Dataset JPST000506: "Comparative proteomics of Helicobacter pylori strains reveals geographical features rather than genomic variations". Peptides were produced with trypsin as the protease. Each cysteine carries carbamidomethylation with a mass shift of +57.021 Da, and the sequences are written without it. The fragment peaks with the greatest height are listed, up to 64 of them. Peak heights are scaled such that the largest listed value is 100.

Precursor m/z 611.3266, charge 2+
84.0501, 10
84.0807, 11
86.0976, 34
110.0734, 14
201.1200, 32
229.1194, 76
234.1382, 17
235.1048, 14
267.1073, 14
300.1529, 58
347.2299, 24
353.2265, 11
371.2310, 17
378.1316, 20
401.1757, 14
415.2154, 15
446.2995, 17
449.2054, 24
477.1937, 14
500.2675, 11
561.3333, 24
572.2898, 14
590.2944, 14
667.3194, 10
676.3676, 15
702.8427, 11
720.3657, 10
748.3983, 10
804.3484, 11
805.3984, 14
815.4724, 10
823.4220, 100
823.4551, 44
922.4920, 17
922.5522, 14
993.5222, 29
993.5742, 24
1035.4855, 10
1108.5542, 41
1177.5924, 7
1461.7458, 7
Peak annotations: 823.4220 is y7 | 229.1194 is b2 | 300.1529 is b3 | 1108.5542 is y10 | 86.0976 is Imm-L/I | 993.5222 is y9 | 561.3333 is y5 | 347.2299 is y3 | 378.1316 is int(FDD) | 446.2995 is y4 | 922.4920 is y8 | 84.0807 is Imm-K-NH3
Interpretation: LDAVFDDVLSK (very strong, 99%)
Formula: C55H88N12O19 | Calculated monoisotopic mass: 1220.6289 Da | Precursor mass error: +8.0 ppm | Intensity explained: 51% | Bond coverage: 7 of 10 | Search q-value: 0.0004 | Protein: ATP synthase gamma chain (atpG, P56082) | Organism: Helicobacter pylori | Observed mass: 1220.639 Da